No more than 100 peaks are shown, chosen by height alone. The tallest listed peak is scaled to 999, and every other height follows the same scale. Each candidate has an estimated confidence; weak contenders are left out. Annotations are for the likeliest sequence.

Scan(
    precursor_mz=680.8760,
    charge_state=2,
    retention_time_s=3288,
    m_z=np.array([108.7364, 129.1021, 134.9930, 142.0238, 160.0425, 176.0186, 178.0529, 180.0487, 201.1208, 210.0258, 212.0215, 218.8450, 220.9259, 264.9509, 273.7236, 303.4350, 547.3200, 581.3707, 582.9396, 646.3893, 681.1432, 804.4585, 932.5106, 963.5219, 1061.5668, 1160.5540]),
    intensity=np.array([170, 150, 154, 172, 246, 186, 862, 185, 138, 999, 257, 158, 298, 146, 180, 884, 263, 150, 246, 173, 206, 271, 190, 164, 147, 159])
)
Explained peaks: 547.3200 is y5 | 646.3893 is y6 +V | 804.4585 is y8 +SA | 932.5106 is y9 +Q | 1061.5668 is y10 +E | 201.1208 is b2 +LS
Suggested sequence: LSVEQSAVGLTTR
Posterior probability: 99%
Error: +1.2 ppm
Cleavages seen: 6 of 12
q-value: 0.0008
Protein: Uncharacterized protein, isoform A (Dvir\GJ10260, B4M4D2)
Position in protein: 831-843
Protein's organism: Drosophila virilis
Observed mass: 1359.737 Da

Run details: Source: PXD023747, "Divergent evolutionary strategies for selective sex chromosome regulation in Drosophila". Sampled organism(s): Drosophila virilis. Sample details: treatment: FLAG pull-down of MSL2vir-FLAG; extract: anti-FLAG affinity purification, on-bead tryptic digest. Digestion protease: trypsin. The spectra come from Q Exactive HF, and fragmentation was by HCD.